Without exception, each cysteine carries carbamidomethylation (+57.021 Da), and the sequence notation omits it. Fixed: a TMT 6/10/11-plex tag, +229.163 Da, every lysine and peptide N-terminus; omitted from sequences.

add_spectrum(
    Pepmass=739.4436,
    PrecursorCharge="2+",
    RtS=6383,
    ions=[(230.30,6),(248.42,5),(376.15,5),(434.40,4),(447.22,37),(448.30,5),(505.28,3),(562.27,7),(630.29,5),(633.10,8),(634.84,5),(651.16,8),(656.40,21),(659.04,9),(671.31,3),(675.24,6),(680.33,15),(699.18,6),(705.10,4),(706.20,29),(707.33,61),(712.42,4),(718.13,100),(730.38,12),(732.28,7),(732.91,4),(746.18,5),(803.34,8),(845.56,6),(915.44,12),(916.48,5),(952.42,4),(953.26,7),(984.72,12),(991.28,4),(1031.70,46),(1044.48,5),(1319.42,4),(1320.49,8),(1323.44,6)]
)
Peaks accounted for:
376.15,y1 +K
447.22,y2 +A
562.27,y3 +D
675.24,y4 +I
845.56,y6 +VA
1044.48,y8 +AQ
505.28,b3 +GFA
633.10,b4 +Q
732.28,b5 +V
803.34,b6 +A
916.48,b7 +I
730.38,precursor-H2O++
448.30,y2 M+1
Matches:
  GFAQVAIDAK (99%)
PTMs: only the fixed ones | Mass error: +1.4 ppm | Matched intensity: 22% | Bond coverage: 8 of 9 | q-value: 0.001 | Neutral mass: 1476.873 Da

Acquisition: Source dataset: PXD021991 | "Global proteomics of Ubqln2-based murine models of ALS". Species listed for the study: Homo sapiens and Mus musculus. Proteolytic enzyme: trypsin. The method of fragmentation was CID. Fragment tolerance: 0.5 m/z.